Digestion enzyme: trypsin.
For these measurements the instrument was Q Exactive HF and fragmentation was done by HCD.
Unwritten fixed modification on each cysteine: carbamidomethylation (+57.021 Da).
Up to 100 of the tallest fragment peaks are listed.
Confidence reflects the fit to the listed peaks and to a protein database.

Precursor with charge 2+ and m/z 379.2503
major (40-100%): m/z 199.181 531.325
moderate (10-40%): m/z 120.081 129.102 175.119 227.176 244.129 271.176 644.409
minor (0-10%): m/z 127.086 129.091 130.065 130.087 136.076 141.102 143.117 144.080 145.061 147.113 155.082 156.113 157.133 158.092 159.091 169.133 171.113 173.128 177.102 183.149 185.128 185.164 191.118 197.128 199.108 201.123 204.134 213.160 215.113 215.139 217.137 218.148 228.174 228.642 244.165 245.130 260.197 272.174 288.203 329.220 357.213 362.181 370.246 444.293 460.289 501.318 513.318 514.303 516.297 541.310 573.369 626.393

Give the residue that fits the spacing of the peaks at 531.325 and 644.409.
The step is 113.084; leucine or isoleucine (L/I) has residue mass 113.084 and matches it.

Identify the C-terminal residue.
R = arginine.

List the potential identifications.
LISGVLR, probable, 95%

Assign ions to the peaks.
internal SG (145.061), y1-17 (158.092), internal IS-28 (173.128), y1 (175.119), internal VL-28 (185.164), a2 (199.181), internal IS (201.123), internal VL (213.160), b2 (227.176), internal SGV (244.129), y2-17 (271.176), y2 (288.203), internal ISGV (357.213), parent-18^2+ (370.246), y4 (444.293), y5-18 (513.318), y5-17 (514.303), y5 (531.325), y6-18 (626.393), y6 (644.409)

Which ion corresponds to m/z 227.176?
The ion b2 gives the peak at m/z 227.176; it corresponds to the first 2 residues (LI), charge 1+.

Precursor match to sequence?
Using the theoretical m/z of 379.2502, one obtains an error of +0.4 ppm.

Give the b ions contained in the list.
b2.

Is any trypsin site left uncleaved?
None present.